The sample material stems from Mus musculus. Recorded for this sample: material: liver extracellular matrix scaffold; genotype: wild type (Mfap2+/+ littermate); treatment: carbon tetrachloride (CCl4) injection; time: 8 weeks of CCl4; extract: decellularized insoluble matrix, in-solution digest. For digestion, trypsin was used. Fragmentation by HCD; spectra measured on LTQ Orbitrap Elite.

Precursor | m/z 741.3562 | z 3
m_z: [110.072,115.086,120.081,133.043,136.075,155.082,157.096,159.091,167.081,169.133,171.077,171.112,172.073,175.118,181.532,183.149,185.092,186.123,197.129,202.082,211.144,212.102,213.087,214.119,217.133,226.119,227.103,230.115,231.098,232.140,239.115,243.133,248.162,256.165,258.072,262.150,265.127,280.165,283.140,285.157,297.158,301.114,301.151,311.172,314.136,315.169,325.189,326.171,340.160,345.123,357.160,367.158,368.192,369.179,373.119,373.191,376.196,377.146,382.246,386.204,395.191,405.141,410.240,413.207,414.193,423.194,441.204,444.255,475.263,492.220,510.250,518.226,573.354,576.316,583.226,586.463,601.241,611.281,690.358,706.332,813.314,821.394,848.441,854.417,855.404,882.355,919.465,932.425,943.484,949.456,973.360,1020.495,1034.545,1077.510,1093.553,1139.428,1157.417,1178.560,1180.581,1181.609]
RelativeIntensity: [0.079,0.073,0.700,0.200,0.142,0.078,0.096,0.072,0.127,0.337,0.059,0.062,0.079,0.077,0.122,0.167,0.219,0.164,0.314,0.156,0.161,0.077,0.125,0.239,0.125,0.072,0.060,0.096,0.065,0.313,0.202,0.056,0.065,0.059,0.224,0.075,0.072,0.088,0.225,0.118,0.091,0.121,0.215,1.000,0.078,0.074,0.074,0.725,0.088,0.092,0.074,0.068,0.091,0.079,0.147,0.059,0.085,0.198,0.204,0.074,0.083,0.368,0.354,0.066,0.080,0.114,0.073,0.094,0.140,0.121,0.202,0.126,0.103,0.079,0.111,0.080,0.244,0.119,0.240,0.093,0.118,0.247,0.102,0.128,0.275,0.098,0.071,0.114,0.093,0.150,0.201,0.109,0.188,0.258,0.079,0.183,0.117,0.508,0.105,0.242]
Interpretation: [+27.9949]-GGDFLEGNIITGAQMSQVNSR (confidence 0.90)
PTMs: formylation on the N-terminus; Explained intensity: 29%
Identified fragments: 120.081 Imm-F, 175.118 y1, 212.102 internal TGA-H2O, 230.115 internal TGA, 258.072 b3, 262.150 y2, 283.140 internal VNS-H2O, 285.157 internal GNI, 297.158 internal SQV-H2O, 301.114 internal EGN, 301.151 internal VNS, 315.169 internal SQV, 376.196 y3, 377.146 a4, 405.141 b4, 475.263 y4, 518.226 b5, 690.358 y6, 821.394 y7, 932.425 y8-NH3, 949.456 y8, 1020.495 y9, 1077.510 y10, 1178.560 y11